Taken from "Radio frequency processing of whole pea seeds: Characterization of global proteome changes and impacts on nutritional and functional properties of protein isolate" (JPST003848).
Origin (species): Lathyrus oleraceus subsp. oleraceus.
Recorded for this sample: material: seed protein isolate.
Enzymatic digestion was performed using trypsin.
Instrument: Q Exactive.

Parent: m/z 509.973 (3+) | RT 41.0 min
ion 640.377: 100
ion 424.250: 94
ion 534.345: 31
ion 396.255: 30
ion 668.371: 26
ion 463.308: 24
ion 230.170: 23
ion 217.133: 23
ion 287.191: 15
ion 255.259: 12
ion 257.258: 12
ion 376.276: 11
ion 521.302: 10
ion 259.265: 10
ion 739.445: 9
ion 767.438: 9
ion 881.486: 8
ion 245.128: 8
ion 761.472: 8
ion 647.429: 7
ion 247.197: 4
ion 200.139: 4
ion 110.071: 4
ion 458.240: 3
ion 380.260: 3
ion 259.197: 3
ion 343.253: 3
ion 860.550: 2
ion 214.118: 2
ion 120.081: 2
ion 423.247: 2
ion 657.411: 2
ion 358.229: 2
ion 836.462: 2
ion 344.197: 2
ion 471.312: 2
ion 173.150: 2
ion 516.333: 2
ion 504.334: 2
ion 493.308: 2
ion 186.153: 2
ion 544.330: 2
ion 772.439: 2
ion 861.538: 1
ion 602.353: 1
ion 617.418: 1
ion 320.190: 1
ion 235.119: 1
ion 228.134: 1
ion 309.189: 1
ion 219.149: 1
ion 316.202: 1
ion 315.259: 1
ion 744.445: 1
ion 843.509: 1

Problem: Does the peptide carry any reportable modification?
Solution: Yes. Reportable: a TMT 6/10/11-plex tag on the N-terminus and a TMT 6/10/11-plex tag on K10.

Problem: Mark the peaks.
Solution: 376.276 (y1), 463.308 (y2), 534.345 (y3), 647.429 (y4), 761.472 (y5), 287.191 (b1), 424.250 (b2), 521.302 (b3), 668.371 (b4), 767.438 (b5), 881.486 (b6), 516.333 (y3-H2O), 744.445 (y5-NH3), 843.509 (y6-NH3), 259.197 (a1), 396.255 (a2), 493.308 (a3), 640.377 (a4), 739.445 (a5), 200.139 (int. NI-CO), 214.118 (int. VN), 217.133 (int. PF-CO), 228.134 (int. NI), 235.119 (int. HP), 245.128 (int. PF), 344.197 (int. PFV), 458.240 (int. PFVN), 110.071 (immonium H), 120.081 (immonium F), 230.170 (whole tag)

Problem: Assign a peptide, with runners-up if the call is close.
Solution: (tmt)-GHPFVNIASK(tmt)
Certainty: 99%
Other possibilities: none

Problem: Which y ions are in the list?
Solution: y1, y2, y3, y4 and y5.

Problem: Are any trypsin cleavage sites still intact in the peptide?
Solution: Zero missed sites.

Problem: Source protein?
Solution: p54 protein (p54, O49927, Pisum sativum), residues 399 to 408.